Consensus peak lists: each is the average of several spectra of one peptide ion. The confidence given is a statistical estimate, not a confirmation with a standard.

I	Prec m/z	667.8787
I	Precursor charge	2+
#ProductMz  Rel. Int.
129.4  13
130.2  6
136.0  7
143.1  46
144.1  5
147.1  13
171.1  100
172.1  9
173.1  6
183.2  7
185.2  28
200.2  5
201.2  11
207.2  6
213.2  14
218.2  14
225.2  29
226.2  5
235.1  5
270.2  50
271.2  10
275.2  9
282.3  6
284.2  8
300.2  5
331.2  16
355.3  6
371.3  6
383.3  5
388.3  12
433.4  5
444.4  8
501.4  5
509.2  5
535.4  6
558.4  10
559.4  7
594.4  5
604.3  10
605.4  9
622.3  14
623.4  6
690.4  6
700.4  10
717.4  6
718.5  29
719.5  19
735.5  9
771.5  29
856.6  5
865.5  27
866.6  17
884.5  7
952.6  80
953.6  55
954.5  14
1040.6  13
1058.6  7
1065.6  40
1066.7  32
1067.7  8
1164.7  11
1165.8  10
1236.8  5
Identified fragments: 147.1 is y1; 218.2 is y2; 331.2 is y3; 444.4 is y4; 558.4 is y5; 718.5 is y6; 865.5 is y7; 433.4 is y7^2; 952.6 is y8; 1065.6 is y9; 1164.7 is y10; 171.1 is b2; 270.2 is b3; 383.3 is b4; 200.2 is y2-H2O; 201.2 is y2-NH3; 700.4 is y6-H2O; 143.1 is a2; 355.3 is a4; 866.6 is y7 13C; 953.6 is y8 13C; 1066.7 is y9 13C; 1165.8 is y10 13C
Best match: VAVLSFC[+57.0215]NLLAK (confident, 99%)
Molecular formula: C61H103N15O16S
Theoretical neutral mass: 1333.7428 Da
Matched intensity: 60%
Backbone bonds with an ion: 10 of 11
Order not fixed by the main ion series: V1-A2

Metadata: The biological material was derived from Zea mays. How were the ions fragmented? By HCD. Fragments were measured at unit resolution, so match them within 0.5 m/z.